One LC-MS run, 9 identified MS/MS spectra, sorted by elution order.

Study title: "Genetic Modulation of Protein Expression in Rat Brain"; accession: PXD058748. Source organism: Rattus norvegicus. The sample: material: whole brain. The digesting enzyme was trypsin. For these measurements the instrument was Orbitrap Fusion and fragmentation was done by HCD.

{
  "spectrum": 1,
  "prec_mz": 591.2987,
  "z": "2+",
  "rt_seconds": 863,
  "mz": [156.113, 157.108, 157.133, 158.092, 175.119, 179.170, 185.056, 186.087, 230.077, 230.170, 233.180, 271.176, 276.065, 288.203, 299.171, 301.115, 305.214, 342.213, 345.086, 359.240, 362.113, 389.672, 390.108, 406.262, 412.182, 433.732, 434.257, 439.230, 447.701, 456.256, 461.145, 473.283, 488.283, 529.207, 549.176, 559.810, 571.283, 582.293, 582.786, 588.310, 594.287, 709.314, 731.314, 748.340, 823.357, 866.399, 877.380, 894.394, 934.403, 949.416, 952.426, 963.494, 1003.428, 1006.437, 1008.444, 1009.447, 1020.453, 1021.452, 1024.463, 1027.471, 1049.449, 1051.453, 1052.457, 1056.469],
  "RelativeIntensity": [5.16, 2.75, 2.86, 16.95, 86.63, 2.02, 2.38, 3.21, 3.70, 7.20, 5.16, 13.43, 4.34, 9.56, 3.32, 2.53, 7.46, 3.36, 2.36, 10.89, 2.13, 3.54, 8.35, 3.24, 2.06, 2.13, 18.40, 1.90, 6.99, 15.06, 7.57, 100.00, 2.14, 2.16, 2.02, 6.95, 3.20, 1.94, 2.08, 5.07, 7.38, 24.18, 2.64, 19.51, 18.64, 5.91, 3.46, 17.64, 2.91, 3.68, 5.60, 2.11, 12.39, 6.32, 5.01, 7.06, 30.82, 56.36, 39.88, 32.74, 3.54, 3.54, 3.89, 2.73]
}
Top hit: [TMTpro]-EC[Carbamidomethyl]DNALR 99%
Precursor mass error: -0.2 ppm
Explained intensity: 60%
Peaks accounted for: 473.283 [y4], 175.119 [y1], 709.314 [b3], 748.340 [y6], 823.357 [b4], 434.257 [b1], 894.394 [b5], 158.092 [y1-17], 456.256 [y4-17], 271.176 [y2-17], 359.240 [y3], 288.203 [y2], 390.108 [int. C[Carbamidomethyl]DN], 461.145 [int. C[Carbamidomethyl]DNA], 305.214 [whole tag], 594.287 [b2], 866.399 [a5], 588.310 [y5], 276.065 [int. C[Carbamidomethyl]D], 230.077 [int. DN], 342.213 [y3-17], 299.171 [int. NAL], 406.262 [a1], 186.087 [int. NA], 571.283 [y5-17], 157.108 [y1-18], 731.314 [y6-17], 301.115 [int. DNA], 582.786 [precursor-17^2+], 582.293 [precursor-18^2+]

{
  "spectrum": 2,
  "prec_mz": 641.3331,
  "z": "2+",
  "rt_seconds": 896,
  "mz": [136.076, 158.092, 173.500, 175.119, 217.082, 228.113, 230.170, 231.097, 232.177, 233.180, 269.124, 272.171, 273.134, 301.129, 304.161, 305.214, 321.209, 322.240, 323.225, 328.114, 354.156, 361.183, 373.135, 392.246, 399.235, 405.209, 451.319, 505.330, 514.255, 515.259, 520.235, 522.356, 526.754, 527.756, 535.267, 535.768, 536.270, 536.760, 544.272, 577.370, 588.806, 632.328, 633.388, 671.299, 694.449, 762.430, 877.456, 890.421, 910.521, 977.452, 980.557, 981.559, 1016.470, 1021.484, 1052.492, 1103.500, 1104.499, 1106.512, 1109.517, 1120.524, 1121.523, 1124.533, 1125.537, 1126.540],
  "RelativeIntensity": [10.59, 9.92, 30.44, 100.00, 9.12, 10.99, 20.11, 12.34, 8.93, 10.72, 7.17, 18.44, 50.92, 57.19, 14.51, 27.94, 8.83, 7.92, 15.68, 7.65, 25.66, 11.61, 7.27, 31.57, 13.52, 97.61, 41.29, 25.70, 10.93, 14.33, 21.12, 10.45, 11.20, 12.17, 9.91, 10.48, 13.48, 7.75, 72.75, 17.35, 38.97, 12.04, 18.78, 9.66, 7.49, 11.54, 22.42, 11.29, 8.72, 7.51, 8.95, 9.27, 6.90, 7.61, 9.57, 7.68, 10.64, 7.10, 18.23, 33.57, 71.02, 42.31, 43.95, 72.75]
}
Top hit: [TMTpro]-SIQEDTER 99%
Precursor mass error: -1.3 ppm
Explained intensity: 29%
Peaks accounted for: 175.119 [y1], 405.209 [y3], 392.246 [b1], 305.214 [whole tag], 505.330 [b2], 877.456 [b5], 520.235 [y4], 633.388 [b3], 304.161 [y2], 632.328 [precursor-18^2+], 762.430 [b4], 890.421 [y7], 158.092 [y1-17], 373.135 [int. QED]

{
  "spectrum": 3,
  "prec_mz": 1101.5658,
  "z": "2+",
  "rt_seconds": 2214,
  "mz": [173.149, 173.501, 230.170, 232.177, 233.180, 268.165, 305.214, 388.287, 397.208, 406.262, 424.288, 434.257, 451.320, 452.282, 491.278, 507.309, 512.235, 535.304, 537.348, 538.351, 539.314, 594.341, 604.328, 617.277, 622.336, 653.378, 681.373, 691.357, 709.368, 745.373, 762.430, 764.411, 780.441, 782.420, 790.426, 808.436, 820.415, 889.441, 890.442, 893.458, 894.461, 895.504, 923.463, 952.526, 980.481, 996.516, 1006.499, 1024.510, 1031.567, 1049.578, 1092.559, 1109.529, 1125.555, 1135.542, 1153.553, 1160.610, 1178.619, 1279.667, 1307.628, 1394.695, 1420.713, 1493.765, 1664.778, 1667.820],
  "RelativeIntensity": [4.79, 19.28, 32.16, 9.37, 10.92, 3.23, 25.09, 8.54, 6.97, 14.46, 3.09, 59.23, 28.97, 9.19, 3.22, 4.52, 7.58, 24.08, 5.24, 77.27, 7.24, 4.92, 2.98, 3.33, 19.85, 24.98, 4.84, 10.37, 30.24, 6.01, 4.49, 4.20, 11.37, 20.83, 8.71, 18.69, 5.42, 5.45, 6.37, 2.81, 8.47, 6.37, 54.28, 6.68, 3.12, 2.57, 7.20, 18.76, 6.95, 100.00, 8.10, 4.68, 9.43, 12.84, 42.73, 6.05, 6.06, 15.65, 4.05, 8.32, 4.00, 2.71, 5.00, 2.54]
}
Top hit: [TMTpro]-ETSSVDTEPGLEDSK[TMTpro] 99%
Precursor mass error: -1.2 ppm
Explained intensity: 82%
Peaks accounted for: 1049.578 [y7], 538.351 [y2], 434.257 [b1], 923.463 [b6], 1153.553 [b8], 709.368 [b4], 451.320 [y1], 305.214 [whole tag], 653.378 [y3], 535.304 [b2], 782.420 [y4], 622.336 [b3], 1024.510 [b7], 808.436 [b5], 1279.667 [y9], 406.262 [a1], 1135.542 [b8-18], 780.441 [a5], 691.357 [b4-18], 1125.555 [a8], 790.426 [b5-18], 1394.695 [y10], 1092.559 [precursor-18^2+], 512.235 [int. PGLED], 1006.499 [b7-18], 397.208 [int. EPGL], 1031.567 [y7-18], 952.526 [y6], 895.504 [y5], 1178.619 [y8], 1160.610 [y8-18], 1664.778 [b13], 594.341 [a3], 681.373 [a4], 507.309 [a2], 764.411 [y4-18], 1307.628 [b10], 1420.713 [b11], 268.165 [int. PGL], 604.328 [b3-18], 1493.765 [y11], 996.516 [a7], 1667.820 [y13]

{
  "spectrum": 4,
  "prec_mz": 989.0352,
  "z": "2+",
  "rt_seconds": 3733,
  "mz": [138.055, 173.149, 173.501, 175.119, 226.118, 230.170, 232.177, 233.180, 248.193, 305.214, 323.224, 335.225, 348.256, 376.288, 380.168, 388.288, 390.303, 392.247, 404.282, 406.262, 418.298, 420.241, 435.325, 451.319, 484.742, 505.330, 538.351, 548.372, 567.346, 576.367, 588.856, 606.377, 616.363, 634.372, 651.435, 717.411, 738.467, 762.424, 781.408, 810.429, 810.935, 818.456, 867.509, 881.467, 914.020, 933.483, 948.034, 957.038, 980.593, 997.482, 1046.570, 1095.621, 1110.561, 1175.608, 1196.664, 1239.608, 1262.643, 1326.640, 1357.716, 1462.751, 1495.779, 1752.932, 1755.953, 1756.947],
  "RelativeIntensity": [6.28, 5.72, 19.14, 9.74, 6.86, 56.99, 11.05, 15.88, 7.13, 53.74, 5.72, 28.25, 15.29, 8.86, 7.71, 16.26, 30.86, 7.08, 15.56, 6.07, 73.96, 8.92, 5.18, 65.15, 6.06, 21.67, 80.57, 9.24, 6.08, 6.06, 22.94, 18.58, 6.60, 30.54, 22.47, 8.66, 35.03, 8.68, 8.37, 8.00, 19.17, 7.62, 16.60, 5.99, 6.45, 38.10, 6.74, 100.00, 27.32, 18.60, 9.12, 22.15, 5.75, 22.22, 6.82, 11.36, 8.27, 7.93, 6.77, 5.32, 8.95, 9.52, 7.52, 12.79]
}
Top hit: [TMTpro]-LSEM[Oxidation]TDLESISK[TMTpro] 99%
Precursor mass error: -3.8 ppm
Explained intensity: 66%
Peaks accounted for: 957.038 [precursor-64^2+], 538.351 [y2], 418.298 [b1], 451.319 [y1], 305.214 [whole tag], 933.483 [b6-64], 738.467 [y4], 390.303 [a1], 634.372 [b3], 980.593 [y6], 651.435 [y3], 1175.608 [b8-64], 1095.621 [y7], 505.330 [b2], 997.482 [b6], 606.377 [a3], 867.509 [y5], 1239.608 [b8], 1046.570 [b7-64], 1495.779 [y11-64], 717.411 [b4-64], 781.408 [b4], 1262.643 [b9-64], 1326.640 [b9], 818.456 [b5-64], 1196.664 [y8], 616.363 [b3-18], 1110.561 [b7], 1462.751 [b11-64]

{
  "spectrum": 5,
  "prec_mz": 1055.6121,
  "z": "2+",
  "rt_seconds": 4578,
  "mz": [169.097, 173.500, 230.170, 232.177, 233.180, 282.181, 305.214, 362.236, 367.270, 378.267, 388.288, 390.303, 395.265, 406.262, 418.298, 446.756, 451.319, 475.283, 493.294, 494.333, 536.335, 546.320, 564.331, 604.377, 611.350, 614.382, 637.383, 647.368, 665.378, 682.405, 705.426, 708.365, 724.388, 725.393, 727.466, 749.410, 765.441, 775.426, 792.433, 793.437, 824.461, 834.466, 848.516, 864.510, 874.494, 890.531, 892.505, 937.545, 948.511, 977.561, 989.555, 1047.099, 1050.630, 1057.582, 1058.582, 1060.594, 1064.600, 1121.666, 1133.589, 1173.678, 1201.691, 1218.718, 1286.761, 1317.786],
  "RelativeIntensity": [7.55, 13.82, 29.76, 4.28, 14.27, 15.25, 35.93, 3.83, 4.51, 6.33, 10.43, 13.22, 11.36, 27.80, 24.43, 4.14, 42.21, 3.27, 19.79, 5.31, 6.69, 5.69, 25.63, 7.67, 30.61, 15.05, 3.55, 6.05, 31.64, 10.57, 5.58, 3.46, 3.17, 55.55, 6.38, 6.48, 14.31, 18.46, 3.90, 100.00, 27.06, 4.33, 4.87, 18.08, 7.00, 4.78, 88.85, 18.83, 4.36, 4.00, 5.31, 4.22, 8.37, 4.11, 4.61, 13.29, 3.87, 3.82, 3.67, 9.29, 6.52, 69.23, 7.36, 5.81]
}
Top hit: [TMTpro]-TSATQVPALLVNC[Carbamidomethyl]K[TMTpro] 99%
Precursor mass error: -0.8 ppm
Explained intensity: 78%
Peaks accounted for: 793.437 [b5], 892.505 [b6], 1218.718 [y8], 725.393 [y3], 451.319 [y1], 305.214 [whole tag], 665.378 [b4], 611.350 [y2], 406.262 [b1], 824.461 [y4], 564.331 [b3], 493.294 [b2], 937.545 [y5], 775.426 [b5-18], 864.510 [a6], 282.181 [int. PAL], 765.441 [y11-17^2+], 1060.594 [b8], 395.265 [int. PALL], 1173.678 [b9], 1050.630 [y6], 169.097 [int. PA], 1286.761 [b10], 874.494 [b6-18], 536.335 [a3], 1201.691 [y8-17], 378.267 [a1], 647.368 [b4-18], 1317.786 [y9], 546.320 [b3-18], 494.333 [int. PALLV], 989.555 [b7], 1047.099 [precursor-17^2+], 1121.666 [y7], 637.383 [a4], 708.365 [y3-17], 475.283 [b2-18]

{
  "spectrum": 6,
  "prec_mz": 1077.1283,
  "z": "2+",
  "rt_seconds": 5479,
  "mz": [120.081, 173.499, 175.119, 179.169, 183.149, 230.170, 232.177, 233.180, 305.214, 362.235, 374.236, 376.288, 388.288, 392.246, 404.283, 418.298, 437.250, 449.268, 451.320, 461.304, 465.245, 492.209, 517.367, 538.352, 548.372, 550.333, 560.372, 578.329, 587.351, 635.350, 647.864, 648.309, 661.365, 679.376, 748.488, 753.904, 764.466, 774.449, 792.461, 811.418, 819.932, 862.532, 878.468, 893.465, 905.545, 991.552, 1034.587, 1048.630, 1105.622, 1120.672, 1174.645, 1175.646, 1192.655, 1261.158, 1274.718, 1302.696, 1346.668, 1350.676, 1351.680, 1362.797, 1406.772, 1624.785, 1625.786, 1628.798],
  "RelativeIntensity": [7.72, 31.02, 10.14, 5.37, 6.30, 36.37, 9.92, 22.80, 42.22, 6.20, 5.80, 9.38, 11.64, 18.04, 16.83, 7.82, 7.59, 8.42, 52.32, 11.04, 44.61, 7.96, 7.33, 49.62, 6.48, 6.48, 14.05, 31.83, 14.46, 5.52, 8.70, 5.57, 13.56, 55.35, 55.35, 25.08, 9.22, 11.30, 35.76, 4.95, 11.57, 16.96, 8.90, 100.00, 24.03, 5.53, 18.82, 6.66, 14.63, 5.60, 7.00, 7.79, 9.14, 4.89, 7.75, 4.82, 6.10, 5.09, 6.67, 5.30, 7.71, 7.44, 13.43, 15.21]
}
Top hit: [TMTpro]-C[Carbamidomethyl]LTIIEASVNPISK[TMTpro] 99%
Precursor mass error: -0.1 ppm
Explained intensity: 49%
Peaks accounted for: 679.376 [b3], 748.488 [y4], 451.320 [y1], 538.352 [y2], 465.245 [b1], 305.214 [whole tag], 792.461 [b4], 578.329 [b2], 905.545 [b5], 1034.587 [b6], 862.532 [y5], 1105.622 [b7], 661.365 [b3-18], 774.449 [b4-18], 764.466 [a4], 1192.655 [b8], 1175.646 [b8-18 13C], 437.250 [a1], 1174.645 [b8-18], 1048.630 [y7], 550.333 [a2]

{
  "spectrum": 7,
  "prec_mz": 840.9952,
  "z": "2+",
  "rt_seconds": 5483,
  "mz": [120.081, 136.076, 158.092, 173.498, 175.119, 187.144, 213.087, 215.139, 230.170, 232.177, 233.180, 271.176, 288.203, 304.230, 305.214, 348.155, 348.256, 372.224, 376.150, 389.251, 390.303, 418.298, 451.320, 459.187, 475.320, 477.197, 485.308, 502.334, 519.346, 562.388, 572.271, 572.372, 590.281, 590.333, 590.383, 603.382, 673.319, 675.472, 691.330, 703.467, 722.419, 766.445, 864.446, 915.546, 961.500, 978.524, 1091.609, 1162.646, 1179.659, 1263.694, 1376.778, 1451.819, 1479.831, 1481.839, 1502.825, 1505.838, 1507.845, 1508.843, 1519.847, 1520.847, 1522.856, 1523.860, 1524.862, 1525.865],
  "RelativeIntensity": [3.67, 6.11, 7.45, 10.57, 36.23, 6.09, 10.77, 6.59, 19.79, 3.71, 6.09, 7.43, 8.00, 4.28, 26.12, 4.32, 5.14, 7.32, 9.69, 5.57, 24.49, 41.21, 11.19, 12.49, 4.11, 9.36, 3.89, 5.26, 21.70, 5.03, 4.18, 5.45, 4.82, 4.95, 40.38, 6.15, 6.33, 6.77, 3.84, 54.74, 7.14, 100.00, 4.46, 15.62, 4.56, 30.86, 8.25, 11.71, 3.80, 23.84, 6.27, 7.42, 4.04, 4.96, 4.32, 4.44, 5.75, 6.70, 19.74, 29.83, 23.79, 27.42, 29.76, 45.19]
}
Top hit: [TMTpro]-LTALPDYTLTLR 99%
Precursor mass error: -1.4 ppm
Explained intensity: 64%
Peaks accounted for: 766.445 [y6], 703.467 [b4], 418.298 [b1], 590.383 [b3], 175.119 [y1], 978.524 [y8], 305.214 [whole tag], 390.303 [a1], 1263.694 [y11], 519.346 [b2], 915.546 [b6], 1162.646 [y10], 213.087 [int. PD], 376.150 [int. PDY], 477.197 [int. PDYT], 1091.609 [y9], 288.203 [y2], 158.092 [y1-17], 271.176 [y2-17], 372.224 [y3-17], 675.472 [a4], 215.139 [int. TL], 603.382 [y5], 136.076 [imm Y], 187.144 [int. TL-28], 389.251 [y3], 572.372 [b3-18], 502.334 [y4], 562.388 [a3], 590.281 [int. PDYTL], 961.500 [y8-17], 864.446 [y7-17], 485.308 [y4-17], 691.330 [int. PDYTLT], 1179.659 [b8]

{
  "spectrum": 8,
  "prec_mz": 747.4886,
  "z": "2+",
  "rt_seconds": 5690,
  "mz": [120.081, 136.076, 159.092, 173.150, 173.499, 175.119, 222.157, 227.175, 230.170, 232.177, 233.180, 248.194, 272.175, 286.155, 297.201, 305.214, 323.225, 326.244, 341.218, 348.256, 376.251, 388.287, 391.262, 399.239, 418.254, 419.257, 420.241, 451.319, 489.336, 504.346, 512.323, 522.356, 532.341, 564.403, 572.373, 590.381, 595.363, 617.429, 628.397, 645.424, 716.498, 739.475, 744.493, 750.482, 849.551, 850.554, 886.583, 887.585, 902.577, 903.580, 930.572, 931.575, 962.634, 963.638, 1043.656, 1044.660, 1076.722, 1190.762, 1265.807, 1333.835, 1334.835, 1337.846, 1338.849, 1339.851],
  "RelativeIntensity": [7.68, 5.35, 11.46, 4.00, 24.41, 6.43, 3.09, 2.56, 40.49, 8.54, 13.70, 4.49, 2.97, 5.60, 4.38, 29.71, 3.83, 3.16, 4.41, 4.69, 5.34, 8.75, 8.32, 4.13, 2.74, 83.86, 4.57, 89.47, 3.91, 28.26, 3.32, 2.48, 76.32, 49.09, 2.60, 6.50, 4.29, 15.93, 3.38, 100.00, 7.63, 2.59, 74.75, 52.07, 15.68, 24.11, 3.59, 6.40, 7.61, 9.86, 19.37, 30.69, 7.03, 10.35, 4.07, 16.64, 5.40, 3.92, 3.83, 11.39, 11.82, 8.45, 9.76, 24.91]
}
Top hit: [TMTpro]-NLLVWIK[TMTpro] 98%
Precursor mass error: -0.0 ppm
Explained intensity: 66%
Peaks accounted for: 645.424 [b3], 451.319 [y1], 419.257 [b1], 532.341 [b2], 744.493 [b4], 750.482 [y3], 564.403 [y2], 305.214 [whole tag], 504.346 [a2], 930.572 [b5], 617.429 [a3], 849.551 [y4], 159.092 [imm W], 391.262 [a1], 716.498 [a4], 902.577 [a5], 962.634 [y5], 286.155 [int. VW], 399.239 [int. LVW], 1043.656 [b6], 628.397 [b3-17], 512.323 [int. LLVW], 326.244 [int. LLV], 227.175 [int. LL]

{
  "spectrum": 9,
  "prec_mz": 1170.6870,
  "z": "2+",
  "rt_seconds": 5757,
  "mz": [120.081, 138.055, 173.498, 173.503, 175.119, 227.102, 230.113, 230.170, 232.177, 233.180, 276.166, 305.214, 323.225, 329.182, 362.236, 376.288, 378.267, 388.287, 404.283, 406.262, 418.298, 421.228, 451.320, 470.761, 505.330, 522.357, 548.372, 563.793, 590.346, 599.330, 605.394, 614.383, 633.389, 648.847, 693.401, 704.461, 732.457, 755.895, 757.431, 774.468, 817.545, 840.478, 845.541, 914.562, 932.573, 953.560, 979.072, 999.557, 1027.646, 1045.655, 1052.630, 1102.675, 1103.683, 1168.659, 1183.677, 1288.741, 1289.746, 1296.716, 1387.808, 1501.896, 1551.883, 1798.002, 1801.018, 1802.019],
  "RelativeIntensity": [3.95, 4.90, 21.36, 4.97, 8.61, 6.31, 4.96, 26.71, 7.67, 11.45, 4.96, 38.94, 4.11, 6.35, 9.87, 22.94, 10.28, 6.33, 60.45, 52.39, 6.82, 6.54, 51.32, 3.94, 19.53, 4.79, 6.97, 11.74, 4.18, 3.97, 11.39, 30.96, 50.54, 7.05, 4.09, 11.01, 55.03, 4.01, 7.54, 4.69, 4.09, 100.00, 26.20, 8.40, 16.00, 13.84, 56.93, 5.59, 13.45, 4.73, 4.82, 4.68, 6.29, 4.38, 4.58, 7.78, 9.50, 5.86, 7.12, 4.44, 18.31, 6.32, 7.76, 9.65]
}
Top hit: [TMTpro]-VTQVLSLGADVLPEYK[TMTpro] 99%
Precursor mass error: -0.1 ppm
Explained intensity: 61%
Peaks accounted for: 840.478 [y4], 404.283 [b1], 732.457 [b4], 451.320 [y1], 633.389 [b3], 305.214 [whole tag], 614.383 [y2], 845.541 [b5], 376.288 [a1], 505.330 [b2], 932.573 [b6], 953.560 [y5], 1027.646 [b7-18], 605.394 [a3], 704.461 [a4], 1289.746 [b10 13C], 914.562 [b6-18], 1288.741 [b10], 1387.808 [b11], 329.182 [int. TQV], 227.102 [int. PE], 1103.683 [b8 13C], 230.113 [int. TQ], 1052.630 [y6], 1045.655 [b7], 1102.675 [b8], 817.545 [a5]